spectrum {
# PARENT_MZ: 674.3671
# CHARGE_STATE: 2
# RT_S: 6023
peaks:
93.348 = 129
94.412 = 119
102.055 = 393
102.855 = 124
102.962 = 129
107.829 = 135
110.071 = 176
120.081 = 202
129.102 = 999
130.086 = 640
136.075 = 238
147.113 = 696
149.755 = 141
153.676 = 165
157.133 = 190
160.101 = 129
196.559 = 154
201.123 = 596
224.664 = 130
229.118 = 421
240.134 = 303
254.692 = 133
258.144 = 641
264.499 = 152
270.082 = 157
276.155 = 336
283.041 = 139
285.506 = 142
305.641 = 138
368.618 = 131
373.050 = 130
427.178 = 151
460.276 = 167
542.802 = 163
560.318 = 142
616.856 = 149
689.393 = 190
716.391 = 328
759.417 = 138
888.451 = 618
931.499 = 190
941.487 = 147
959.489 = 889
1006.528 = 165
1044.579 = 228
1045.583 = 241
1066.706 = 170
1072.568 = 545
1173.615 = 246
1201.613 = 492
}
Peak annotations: [(147.11, "y1"), (276.16, "y2"), (460.28, "y4"), (1006.53, "y8"), (560.32, "y9²⁺"), (616.86, "y10²⁺"), (229.12, "b2"), (759.42, "b6"), (888.45, "b7"), (959.49, "b8"), (1072.57, "b9"), (1201.61, "b10"), (129.10, "y1-H2O"), (130.09, "y1-NH3"), (258.14, "y2-H2O"), (941.49, "b8-H2O"), (201.12, "a2"), (931.50, "a8"), (1044.58, "a9"), (102.06, "Imm-E"), (120.08, "Imm-F"), (1045.58, "a9 isotope")]
ID: DLLNRFEALEK - almost certain
Molecular formula: C60H98N16O19; Theoretical neutral mass: 1346.7194 Da; Precursor mass error: +0.2 ppm; Matched intensity: 66%; Bonds covered: 8 of 10; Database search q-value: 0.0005; Neutral mass: 1346.720 Da; Residues the ladder does not order: N4-F6

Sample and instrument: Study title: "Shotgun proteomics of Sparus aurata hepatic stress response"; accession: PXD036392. Sample species: Sparus aurata. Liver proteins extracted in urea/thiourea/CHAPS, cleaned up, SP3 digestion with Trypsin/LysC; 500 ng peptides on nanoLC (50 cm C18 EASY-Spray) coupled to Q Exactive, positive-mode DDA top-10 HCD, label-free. Experimental condition: material: liver; trial: overcrowding; time: 54 days. The proteins had been digested by trypsin. MS used: Q Exactive.